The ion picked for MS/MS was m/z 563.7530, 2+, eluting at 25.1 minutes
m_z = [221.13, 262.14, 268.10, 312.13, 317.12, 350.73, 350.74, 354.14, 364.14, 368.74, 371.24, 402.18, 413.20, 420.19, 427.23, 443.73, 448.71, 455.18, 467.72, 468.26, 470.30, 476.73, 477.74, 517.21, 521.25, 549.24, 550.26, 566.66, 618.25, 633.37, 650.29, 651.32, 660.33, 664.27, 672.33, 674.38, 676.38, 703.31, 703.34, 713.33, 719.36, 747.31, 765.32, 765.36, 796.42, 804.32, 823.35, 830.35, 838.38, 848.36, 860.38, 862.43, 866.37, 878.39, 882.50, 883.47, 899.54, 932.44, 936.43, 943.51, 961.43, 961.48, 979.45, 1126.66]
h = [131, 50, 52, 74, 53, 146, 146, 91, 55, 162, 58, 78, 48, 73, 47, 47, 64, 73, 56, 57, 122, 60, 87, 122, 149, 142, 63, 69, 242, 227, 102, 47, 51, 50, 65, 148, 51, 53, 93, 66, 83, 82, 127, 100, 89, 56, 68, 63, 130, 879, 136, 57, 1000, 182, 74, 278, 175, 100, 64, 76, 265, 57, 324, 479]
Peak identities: y(7) = 878.39, b(4) = 549.24, b(5) +T = 650.29, b(6) +D = 765.32, b(7) +T = 866.37, b(8) +L = 979.45, y(7)-H2O = 860.38, b(6)-H2O = 747.31, b(7)-H2O = 848.36, b(8)-H2O = 961.43, a(2) = 221.13, a(4) = 521.25, int. YHT = 402.18, int. HTDT = 455.18
Top hit: TFYHTDTLE (very high)
Elemental formula: C51H71N11O18
Error: -5.7 ppm
Matched intensity: 43%
Bond coverage: 6 of 8
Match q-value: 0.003
Protein match: D-xylonolactone lactonase (xylC, Q9A9Z1)
Residues: 155-163
Specificity: one end was not made by the enzyme
Residues whose order the peaks leave open: T1-F2, Y3-H4

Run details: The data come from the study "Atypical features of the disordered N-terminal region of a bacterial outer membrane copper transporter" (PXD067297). Sample from Caulobacter vibrioides NA1000. Caulobacter vibrioides strains with mutated or truncated PcoB (outer membrane copper transporter) and PcoA were compared by proteomics of periplasmic/outer membrane fractions. The study asks how the PcoB N-terminal domain affects PcoA and PcoB abundance and stability. Sample conditions: strain: NA1000; medium: PYE. Enzyme used for proteolysis: trypsin. What were the spectra measured on? timsTOF Pro.